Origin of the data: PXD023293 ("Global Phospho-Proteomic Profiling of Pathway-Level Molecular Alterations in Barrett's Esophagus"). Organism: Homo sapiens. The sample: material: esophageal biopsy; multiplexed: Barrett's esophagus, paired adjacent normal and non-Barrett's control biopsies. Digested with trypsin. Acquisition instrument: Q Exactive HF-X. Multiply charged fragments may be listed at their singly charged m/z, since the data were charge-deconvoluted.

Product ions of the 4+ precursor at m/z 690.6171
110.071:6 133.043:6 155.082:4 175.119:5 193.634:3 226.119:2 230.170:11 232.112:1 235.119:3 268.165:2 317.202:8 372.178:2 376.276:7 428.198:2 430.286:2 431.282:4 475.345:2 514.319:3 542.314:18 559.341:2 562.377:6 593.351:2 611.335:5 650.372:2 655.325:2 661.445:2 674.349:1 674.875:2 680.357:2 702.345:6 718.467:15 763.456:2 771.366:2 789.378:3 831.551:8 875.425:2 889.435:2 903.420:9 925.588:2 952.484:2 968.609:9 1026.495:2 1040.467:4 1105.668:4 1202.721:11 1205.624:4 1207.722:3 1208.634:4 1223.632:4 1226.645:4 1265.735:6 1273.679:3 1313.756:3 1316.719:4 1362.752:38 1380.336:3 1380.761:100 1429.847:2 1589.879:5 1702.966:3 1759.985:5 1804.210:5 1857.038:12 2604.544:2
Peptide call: [+229.1629]-SPQC[+57.0215]SNPGLC[+57.0215]VQPHHIGVSVK[+229.1629]
Confidence: 99%
Alternative assignments: nothing close
Elemental formula: C113[13C]8H197N33[15N]2O34S2; Calculated mass: 2758.4413 Da; Source protein: Nuclear factor 1 A-type (NFIA, Q12857); Location: 153-173; Protein's organism: Homo sapiens; Stretches of unproven order: P2-Q3, V11-Q12
Peaks accounted for:
- 376.276: y1
- 475.345: y2
- 562.377: y3
- 661.445: y4
- 718.467: y5
- 831.551: y6
- 968.609: y7
- 1105.668: y8
- 1202.721: y9
- 1429.847: y11
- 1589.879: y12
- 1702.966: y13
- 1759.985: y14
- 1857.038: y15
- 317.202: b1
- 542.314: b3
- 702.345: b4
- 789.378: b5
- 903.420: b6
- 593.351: y9-NH3++
- 1313.756: y10-NH3
- 771.366: b5-H2O
- 1040.467: b8-NH3
- 514.319: a3
- 674.349: a4
- 875.425: a6
- 268.165: int. PGL
- 372.178: int. PHH
- 428.198: int. PGLC[+57.0215]
- 655.325: int. PGLC[+57.0215]VQ
- 110.071: imm H
- 133.043: imm C(cam)
- 230.170: whole tag